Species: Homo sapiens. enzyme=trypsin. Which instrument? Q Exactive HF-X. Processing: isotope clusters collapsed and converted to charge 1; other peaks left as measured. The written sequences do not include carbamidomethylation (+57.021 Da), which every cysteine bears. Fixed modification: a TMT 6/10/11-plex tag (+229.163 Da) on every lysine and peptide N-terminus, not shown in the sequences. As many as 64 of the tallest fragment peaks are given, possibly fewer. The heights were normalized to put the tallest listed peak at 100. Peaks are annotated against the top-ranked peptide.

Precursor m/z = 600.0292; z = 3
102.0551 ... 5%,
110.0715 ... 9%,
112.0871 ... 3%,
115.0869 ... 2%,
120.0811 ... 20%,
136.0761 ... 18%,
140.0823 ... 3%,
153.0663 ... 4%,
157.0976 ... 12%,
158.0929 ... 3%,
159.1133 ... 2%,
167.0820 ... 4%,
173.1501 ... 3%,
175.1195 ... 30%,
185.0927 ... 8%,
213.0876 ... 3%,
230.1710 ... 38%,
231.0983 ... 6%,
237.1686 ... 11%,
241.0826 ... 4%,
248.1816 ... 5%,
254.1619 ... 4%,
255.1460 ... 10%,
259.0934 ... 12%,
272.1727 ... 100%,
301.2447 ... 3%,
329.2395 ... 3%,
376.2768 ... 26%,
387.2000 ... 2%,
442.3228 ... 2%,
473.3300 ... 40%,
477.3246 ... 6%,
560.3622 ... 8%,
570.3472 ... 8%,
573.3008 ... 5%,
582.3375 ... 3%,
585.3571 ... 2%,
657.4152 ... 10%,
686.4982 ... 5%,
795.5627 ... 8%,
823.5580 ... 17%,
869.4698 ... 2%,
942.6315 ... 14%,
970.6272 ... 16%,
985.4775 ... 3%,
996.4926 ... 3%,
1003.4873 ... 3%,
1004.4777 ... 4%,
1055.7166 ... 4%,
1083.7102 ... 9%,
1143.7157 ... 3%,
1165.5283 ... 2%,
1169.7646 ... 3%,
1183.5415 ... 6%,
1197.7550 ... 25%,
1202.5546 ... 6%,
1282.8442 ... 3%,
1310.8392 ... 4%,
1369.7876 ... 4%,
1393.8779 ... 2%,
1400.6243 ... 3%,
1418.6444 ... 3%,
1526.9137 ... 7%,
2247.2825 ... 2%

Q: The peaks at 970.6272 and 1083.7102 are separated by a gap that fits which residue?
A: The step is 113.0830; leucine or isoleucine (L/I) has residue mass 113.0841 and matches it.

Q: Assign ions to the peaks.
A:
* 272.17 = y2
* 230.17 = tag ion
* 175.12 = y1
* 1197.76 = b6
* 120.08 = F immonium
* 823.56 = b3
* 970.63 = b4
* 942.63 = a4
* 255.15 = y2-NH3
* 110.07 = H immonium
* 1083.71 = b5
* 185.09 = internal DP-CO
* 795.56 = a3
* 1526.91 = b9
* 686.50 = b2
* 254.16 = y2-H2O
* 1310.84 = b7
* 1055.72 = a5
* 1282.84 = a7
* 158.09 = y1-NH3
* 1169.76 = a6
* 112.09 = R-NH3 immonium
* 301.24 = a1
* 213.09 = internal DP
* 329.24 = b1
* 1393.88 = b8-H2O
* 387.20 = y3

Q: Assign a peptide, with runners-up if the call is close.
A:
1) VKHFLNITDPR	99%